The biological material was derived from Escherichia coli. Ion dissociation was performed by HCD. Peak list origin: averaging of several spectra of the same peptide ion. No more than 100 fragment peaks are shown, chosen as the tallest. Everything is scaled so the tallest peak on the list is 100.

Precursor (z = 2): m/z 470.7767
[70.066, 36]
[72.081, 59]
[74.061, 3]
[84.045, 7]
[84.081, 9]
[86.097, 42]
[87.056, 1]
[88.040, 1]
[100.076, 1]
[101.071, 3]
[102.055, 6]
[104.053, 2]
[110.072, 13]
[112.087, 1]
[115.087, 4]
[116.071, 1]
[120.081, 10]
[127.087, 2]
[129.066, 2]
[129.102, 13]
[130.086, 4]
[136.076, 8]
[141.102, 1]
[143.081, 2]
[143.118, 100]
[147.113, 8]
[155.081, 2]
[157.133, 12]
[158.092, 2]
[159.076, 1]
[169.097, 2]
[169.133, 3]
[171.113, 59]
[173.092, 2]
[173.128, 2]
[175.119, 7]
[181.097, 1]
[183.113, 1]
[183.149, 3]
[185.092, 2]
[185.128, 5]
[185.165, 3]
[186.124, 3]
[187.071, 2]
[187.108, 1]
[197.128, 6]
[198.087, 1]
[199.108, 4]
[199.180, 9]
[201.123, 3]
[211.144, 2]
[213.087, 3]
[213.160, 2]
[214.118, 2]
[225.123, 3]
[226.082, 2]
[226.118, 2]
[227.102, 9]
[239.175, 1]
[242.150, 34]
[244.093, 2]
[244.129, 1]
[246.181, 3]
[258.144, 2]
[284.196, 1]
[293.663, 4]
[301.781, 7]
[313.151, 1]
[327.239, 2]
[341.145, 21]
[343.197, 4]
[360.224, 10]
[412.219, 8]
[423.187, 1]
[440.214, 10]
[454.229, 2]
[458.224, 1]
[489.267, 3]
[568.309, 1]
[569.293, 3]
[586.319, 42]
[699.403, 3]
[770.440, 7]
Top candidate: AVALPENVK
Confidence: near certain
Modifications: none
Formula: C42H73N11O13
Explained intensity: 79%
Cleavages seen: 7 of 8
Order not shown by the fragments: A1-V2
Fragment ions: y1 147.113, y2 246.181, y3 360.224, y4 489.267, y5 586.319, y5 2+ 293.663, y6 699.403, y7 770.440, b2 171.113, b3 242.150, y1-H2O 129.102, y1-NH3 130.086, y3-NH3 343.197, y5-H2O 568.309, y5-NH3 569.293, a2 143.118, int AL-CO 157.133, int LP-CO 183.149, int AL 185.128, int NV-CO 186.124, int PE-CO 199.108, int LP 211.144, int NV 214.118, int EN-H2O 226.082, int PE 227.102, int EN 244.093, int VAL 284.196, int PEN 341.145, int PENV 440.214, int LPEN 454.229, imm(P) 70.066, imm(V) 72.081, imm(E-H2O) 84.045, imm(K-NH3) 84.081, imm(L/I) 86.097, imm(N) 87.056, imm(E) 102.055